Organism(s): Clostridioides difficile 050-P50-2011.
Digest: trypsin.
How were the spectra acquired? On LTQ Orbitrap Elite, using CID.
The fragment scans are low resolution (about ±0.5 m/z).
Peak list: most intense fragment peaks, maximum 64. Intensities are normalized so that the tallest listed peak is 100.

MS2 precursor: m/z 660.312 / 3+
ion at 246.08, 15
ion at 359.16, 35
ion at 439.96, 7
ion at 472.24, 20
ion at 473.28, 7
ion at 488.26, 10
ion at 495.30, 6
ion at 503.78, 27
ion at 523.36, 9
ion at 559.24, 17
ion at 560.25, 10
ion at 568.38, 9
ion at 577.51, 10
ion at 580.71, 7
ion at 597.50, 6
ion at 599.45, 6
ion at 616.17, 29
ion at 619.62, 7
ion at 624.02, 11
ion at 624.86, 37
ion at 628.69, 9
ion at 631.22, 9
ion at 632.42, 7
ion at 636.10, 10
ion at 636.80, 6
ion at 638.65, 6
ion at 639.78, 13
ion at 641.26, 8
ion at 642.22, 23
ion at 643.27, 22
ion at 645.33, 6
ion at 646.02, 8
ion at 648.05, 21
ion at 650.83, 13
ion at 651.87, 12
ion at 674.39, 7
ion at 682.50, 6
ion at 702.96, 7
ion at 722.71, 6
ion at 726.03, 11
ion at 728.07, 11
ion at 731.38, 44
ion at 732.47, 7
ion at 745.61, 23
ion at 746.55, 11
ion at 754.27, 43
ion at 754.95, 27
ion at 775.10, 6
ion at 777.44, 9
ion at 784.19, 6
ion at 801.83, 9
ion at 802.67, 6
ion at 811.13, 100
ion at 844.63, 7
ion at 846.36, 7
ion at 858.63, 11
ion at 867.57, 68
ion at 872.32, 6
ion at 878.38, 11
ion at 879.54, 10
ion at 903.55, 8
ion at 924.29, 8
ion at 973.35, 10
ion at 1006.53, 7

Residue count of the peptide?
A total of 18 residues.

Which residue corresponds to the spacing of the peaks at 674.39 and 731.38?
The interval measures 56.99 and matches glycine (G), residue mass 57.02.

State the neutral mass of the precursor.
A neutral mass of 1977.914 Da follows from (m/z − 1.00728) × 3.

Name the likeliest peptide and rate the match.
NMLLGSDLEQM[+15.9949]GDAELAR (prob. 0.99)

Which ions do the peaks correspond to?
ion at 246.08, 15 b2 or y2
ion at 359.16, 35 b3 or y3
ion at 439.96, 7 n/a
ion at 472.24, 20 b4
ion at 473.28, 7 b4 13C
ion at 488.26, 10 y4
ion at 495.30, 6 n/a
ion at 503.78, 27 y9^2
ion at 523.36, 9 n/a
ion at 559.24, 17 y5
ion at 560.25, 10 n/a
ion at 568.38, 9 y10^2
ion at 577.51, 10 n/a
ion at 580.71, 7 n/a
ion at 597.50, 6 n/a
ion at 599.45, 6 n/a
ion at 616.17, 29 n/a
ion at 619.62, 7 n/a
ion at 624.02, 11 n/a
ion at 624.86, 37 b11^2 or y11^2
ion at 628.69, 9 n/a
ion at 631.22, 9 n/a
ion at 632.42, 7 n/a
ion at 636.10, 10 n/a
ion at 636.80, 6 n/a
ion at 638.65, 6 n/a
ion at 639.78, 13 n/a
ion at 641.26, 8 n/a
ion at 642.22, 23 n/a
ion at 643.27, 22 n/a
ion at 645.33, 6 n/a
ion at 646.02, 8 n/a
ion at 648.05, 21 n/a
ion at 650.83, 13 n/a
ion at 651.87, 12 n/a
ion at 674.39, 7 y6
ion at 682.50, 6 y12^2
ion at 702.96, 7 n/a
ion at 722.71, 6 n/a
ion at 726.03, 11 y13^2
ion at 728.07, 11 n/a
ion at 731.38, 44 y7
ion at 732.47, 7 y7 13C
ion at 745.61, 23 n/a
ion at 746.55, 11 n/a
ion at 754.27, 43 y14^2
ion at 754.95, 27 n/a
ion at 775.10, 6 n/a
ion at 777.44, 9 n/a
ion at 784.19, 6 n/a
ion at 801.83, 9 b15-18^2 or y15-18^2
ion at 802.67, 6 n/a
ion at 811.13, 100 y15^2 or b15^2
ion at 844.63, 7 n/a
ion at 846.36, 7 n/a
ion at 858.63, 11 y16-18^2 or b16-18^2
ion at 867.57, 68 y16^2 or b16^2
ion at 872.32, 6 n/a
ion at 878.38, 11 y8
ion at 879.54, 10 n/a
ion at 903.55, 8 n/a
ion at 924.29, 8 n/a
ion at 973.35, 10 b9
ion at 1006.53, 7 y9

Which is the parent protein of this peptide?
Magnesium-transporting ATPase, P-type 1 (mgtA_1, A0AAX3GZ15), residues 588 to 605 (shared; other genes: 1).

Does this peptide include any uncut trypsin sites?
Zero missed sites.

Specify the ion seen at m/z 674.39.
The peak at m/z 674.39 is y6: the last 6 residues (DAELAR), charge 1+.